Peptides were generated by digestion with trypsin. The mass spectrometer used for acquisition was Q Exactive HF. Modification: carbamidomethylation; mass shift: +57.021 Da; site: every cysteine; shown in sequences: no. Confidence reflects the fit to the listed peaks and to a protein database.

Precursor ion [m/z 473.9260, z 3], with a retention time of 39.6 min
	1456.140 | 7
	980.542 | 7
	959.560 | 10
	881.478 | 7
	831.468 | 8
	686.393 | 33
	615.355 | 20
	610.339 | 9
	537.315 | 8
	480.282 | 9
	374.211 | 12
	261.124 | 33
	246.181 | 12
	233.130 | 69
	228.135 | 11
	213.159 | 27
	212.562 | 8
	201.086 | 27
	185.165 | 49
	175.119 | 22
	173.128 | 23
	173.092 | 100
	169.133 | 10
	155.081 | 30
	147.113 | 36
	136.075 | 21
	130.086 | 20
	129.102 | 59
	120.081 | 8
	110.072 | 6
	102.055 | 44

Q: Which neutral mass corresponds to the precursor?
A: (m/z − 1.00728) × 3 = 1418.756 Da.

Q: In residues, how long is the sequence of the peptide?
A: 12 residues in total.

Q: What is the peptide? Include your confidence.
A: AEPYKTHLAYVK
Chance of being right: 99%

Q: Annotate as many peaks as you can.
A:
- immonium E, 102.055
- immonium H, 110.072
- y1-H2O, 129.102
- y1-NH3, 130.086
- immonium Y, 136.075
- y1, 147.113
- a2, 173.092
- b2, 201.086
- y2, 246.181
- y4, 480.282
- y10^2, 610.339
- y7, 831.468
- y8, 959.560

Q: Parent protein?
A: RNA polymerase-binding protein RbpA (NMQ05_07485, A0ACD4BAJ0, Microbacterium maritypicum), residues 81 to 92 (shared; other genes: 2).